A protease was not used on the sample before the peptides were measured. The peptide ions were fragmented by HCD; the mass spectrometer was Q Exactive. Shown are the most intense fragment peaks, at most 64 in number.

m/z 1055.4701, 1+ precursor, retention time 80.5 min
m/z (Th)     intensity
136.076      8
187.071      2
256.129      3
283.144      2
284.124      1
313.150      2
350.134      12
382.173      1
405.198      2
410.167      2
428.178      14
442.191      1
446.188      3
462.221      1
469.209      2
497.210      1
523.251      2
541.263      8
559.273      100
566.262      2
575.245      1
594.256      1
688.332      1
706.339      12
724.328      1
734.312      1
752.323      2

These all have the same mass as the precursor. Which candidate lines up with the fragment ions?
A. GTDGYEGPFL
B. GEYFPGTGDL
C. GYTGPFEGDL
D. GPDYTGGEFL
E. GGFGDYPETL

Option B.

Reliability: secure, 99%
Fragment matches:
136.076 → Y immonium
187.071 → b2
256.129 → internal PGT
313.150 → internal PGTG
350.134 → b3
405.198 → y4
428.178 → internal PGTGD
462.221 → y5
541.263 → y6-H2O
559.273 → y6
566.262 → a5
594.256 → b5
688.332 → y7-H2O
706.339 → y7
724.328 → a7
734.312 → b7-H2O
752.323 → b7